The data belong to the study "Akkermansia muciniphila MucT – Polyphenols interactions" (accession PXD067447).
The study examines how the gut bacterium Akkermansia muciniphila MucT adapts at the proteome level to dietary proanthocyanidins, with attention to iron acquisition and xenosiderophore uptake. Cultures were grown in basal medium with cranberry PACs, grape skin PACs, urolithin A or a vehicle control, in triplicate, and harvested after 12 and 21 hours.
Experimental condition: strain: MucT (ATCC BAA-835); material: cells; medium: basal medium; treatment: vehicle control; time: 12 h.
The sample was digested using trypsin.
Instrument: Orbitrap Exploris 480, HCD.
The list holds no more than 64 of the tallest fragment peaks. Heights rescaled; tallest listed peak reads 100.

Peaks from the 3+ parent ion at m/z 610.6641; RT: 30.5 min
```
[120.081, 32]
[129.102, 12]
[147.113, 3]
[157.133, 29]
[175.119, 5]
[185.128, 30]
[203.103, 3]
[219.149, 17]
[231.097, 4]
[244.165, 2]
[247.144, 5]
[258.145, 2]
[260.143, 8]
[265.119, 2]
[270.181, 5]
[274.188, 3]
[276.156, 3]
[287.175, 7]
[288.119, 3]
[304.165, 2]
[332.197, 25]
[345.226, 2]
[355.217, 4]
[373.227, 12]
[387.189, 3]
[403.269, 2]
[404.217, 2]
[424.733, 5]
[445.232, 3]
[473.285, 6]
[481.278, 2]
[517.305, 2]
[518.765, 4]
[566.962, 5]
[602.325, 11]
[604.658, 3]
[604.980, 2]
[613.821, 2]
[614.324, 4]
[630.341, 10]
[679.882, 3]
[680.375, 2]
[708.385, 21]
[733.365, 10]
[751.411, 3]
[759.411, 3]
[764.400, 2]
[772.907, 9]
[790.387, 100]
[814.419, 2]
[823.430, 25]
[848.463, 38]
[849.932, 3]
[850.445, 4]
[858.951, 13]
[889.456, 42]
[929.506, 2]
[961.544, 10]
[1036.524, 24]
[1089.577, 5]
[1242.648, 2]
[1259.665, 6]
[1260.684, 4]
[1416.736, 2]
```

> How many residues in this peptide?
It has 16 residues.

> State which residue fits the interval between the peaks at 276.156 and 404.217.
Observed difference: 128.061. Matching residue: glutamine (Q). Residue mass: 128.059.

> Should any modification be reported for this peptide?
No modifications to list.

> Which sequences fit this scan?
1) IATEGVGITERWLQEK: 99%

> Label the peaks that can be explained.
185.128  b2+
157.133  a2+
823.430  y14++
708.385  y12++
858.951  y15++
129.102  y1-H2O+
630.341  y10++
772.907  y13++
1259.665  y10+
1089.577  y8+
270.181  int VGI
850.445  y15-NH3++
276.156  y2+
147.113  y1+
679.882  y11++
387.189  y3-NH3+
288.119  int TEG
604.658  parent-H2O+++
814.419  y14-H2O++
404.217  y3+
1242.648  y10-NH3+
764.400  y13-NH3++
258.145  y2-H2O+
Looks chimeric with: ALFVGMEQAVR, charge 2, m/z 610.82; its peaks: y1+ 175.119, y2+ 274.188, b3+ 332.197, y3+ 345.226, y4+ 473.285, y5+ 602.325, y6+ 733.365, y7+ 790.387, y8+ 889.456, y9+ 1036.524